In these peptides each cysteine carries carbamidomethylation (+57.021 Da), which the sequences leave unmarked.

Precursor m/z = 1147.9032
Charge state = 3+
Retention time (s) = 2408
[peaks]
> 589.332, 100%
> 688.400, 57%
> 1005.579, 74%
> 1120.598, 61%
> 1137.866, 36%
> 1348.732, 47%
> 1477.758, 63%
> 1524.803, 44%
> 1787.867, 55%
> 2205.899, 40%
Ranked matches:
* ILYGGSVNTENCSSLIQQEDIDGFLVGNASLK (confidence 0.60)
Peaks accounted for: y6+ (589.332) | y7+ (688.400) | y10+ (1005.579) | y11+ (1120.598) | y13+ (1348.732) | y14+ (1477.758)

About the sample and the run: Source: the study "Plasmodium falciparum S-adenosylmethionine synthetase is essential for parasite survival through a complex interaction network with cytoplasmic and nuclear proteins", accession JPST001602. Conditions of this sample: organism: Plasmodium falciparum; strain: NF54; extract: streptavidin pull-down of biotinylated proteins; method: nanoLC-MS/MS Orbitrap Exploris 480 DDA positive mode. The proteins were cleaved with trypsin. MS2 fragmentation method: HCD.